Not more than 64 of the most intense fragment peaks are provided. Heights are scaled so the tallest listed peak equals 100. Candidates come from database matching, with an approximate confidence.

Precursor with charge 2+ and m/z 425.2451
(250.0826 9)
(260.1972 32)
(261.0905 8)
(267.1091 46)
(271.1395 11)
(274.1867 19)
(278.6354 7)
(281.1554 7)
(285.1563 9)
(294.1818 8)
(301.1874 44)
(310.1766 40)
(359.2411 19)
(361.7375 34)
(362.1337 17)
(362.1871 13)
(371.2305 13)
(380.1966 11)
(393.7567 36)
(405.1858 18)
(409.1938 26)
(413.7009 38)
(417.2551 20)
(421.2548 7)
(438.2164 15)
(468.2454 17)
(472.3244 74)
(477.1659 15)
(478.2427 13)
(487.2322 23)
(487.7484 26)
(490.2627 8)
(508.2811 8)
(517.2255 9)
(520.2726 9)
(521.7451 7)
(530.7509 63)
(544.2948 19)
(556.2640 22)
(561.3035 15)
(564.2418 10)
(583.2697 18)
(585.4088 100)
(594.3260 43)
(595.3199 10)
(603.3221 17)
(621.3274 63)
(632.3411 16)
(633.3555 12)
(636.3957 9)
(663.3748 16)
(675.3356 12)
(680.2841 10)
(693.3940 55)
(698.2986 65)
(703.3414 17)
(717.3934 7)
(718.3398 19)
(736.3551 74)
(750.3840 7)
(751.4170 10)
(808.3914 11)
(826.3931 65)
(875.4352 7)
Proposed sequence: GVVGNIYK
Certainty: 0.90
PTMs: none | Monoisotopic mass: 848.4756 Da | Matched intensity: 10% | Cleavages seen: 3 of 7 | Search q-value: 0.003 | Order taken from the database: G1-V2, G4-I6, Y7-K8
What each peak is:
- 310.1766: y2
- 520.2726: y4-NH3
- 594.3260: y5
- 693.3940: y6

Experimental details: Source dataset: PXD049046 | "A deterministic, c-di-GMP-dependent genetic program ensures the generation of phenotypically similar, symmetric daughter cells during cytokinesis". The sample is from Myxococcus xanthus. Sample details: material: cells; treatment: biotin 100 µM and cephalexin 35 µg/ml; time: 4 h; medium: 1% CTT liquid medium; extract: streptavidin enrichment of biotinylated proteins, on-bead tryptic digest. The peptides come from proteins digested with trypsin. These are HCD spectra acquired on Orbitrap Exploris 480.